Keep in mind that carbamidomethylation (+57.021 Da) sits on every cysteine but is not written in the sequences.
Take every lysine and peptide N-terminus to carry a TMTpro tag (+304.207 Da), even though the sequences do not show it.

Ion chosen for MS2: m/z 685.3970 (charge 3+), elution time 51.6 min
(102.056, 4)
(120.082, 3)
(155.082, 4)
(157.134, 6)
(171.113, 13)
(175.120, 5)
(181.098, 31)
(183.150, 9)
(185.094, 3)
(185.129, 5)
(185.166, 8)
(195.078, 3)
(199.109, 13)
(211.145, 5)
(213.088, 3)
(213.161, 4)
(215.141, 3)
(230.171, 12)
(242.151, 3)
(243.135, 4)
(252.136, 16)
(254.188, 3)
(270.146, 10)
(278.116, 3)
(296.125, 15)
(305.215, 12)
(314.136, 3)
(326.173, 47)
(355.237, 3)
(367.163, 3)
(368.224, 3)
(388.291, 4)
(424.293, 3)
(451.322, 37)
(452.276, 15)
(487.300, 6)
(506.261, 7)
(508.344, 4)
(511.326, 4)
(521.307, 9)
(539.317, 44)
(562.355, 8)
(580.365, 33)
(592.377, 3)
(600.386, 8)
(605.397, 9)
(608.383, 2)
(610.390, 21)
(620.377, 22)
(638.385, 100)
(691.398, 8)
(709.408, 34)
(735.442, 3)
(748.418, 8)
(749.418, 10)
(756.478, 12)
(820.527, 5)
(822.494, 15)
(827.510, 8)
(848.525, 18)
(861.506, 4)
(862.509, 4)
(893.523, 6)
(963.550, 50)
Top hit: FSVPLDPTALEEK
Estimated confidence: 99%
PTMs: only the fixed ones
Formula: C82[13C]14H154N16[15N]4O28
Calculated mass: 2053.1593 Da
Precursor error: +4.8 ppm
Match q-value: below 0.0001
Species: Mus musculus
Explained peaks:
451.322 y1
580.365 y2
709.408 y3
822.494 y4
893.523 y5
539.317 b2
638.385 b3
735.442 b4
848.525 b5
963.550 b6
562.355 y2-18
691.398 y3-18
521.307 b2-18
620.377 b3-18
424.293 a1
511.326 a2
610.390 a3
820.527 a5
157.134 internal-AL-28
171.113 internal-PT-28
181.098 internal-PT-18
183.150 internal-PL-28
185.094 internal-DP-28
185.129 internal-AL
199.109 internal-PT
211.145 internal-PL
213.088 internal-DP
215.141 internal-LE-28
243.135 internal-LE
252.136 internal-PTA-18
270.146 internal-PTA
296.125 internal-DPT-18
314.136 internal-DPT
326.173 internal-PLD
102.056 E immonium
120.082 F immonium
305.215 tag ion

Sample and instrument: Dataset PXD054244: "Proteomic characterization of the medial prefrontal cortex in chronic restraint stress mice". Sample from Mus musculus. Sample details: material: medial prefrontal cortex. Peptides were generated by digestion with trypsin. The instrument was Orbitrap Fusion Lumos.